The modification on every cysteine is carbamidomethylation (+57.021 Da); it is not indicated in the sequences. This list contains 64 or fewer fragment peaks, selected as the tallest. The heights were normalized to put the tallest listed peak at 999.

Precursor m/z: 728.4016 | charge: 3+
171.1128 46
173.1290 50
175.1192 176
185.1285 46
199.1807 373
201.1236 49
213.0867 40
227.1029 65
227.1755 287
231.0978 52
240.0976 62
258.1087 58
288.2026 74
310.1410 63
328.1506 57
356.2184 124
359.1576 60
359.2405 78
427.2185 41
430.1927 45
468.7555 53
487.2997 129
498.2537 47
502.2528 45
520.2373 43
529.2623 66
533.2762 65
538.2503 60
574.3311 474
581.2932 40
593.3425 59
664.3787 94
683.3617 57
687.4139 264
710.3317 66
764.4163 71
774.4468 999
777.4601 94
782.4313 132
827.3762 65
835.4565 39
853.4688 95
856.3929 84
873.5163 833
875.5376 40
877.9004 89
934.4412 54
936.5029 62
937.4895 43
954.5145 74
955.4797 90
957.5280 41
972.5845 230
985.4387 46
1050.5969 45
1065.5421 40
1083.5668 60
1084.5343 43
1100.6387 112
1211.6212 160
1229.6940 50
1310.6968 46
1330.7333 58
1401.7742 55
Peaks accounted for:
175.1192 → y1
288.2026 → y2
359.2405 → y3
487.2997 → y4
574.3311 → y5
687.4139 → y6
774.4468 → y7
873.5163 → y8
972.5845 → y9
1100.6387 → y10
1229.6940 → y11
1330.7333 → y12
1401.7742 → y13
227.1755 → b2
356.2184 → b3
683.3617 → b6
782.4313 → b7
853.4688 → b8
954.5145 → b9
1083.5668 → b10
1211.6212 → b11
1310.6968 → b12
764.4163 → b7-H2O
835.4565 → b8-H2O
936.5029 → b9-H2O
1065.5421 → b10-H2O
199.1807 → a2
171.1128 → internal VA
173.1290 → internal TV-CO
185.1285 → internal AI
201.1236 → internal TV
213.0867 → internal ET-H2O
227.1029 → internal EP
231.0978 → internal ET
240.0976 → internal EQ-H2O
258.1087 → internal EQ
310.1410 → internal PET-H2O
328.1506 → internal PET
359.1576 → internal TEQ
427.2185 → internal PETV
430.1927 → internal ATEQ
498.2537 → internal PETVA
Possible sequences:
1. LIEPETVATEQVVSLSQAIR (99%)
Calculated mass: 2182.1845 Da
Bonds covered: 16 of 19
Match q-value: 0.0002
Stretches of unproven order: P4-T6

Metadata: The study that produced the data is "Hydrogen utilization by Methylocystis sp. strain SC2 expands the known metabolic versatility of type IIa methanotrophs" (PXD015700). Organism(s): Methylocystis hydrogenophila. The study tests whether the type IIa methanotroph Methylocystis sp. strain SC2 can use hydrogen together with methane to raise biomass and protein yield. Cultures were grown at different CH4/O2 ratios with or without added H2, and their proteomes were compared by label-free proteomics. Experimental condition: strain: SC2; material: cells. Cleavage enzyme: trypsin. Analysis was carried out on Q Exactive.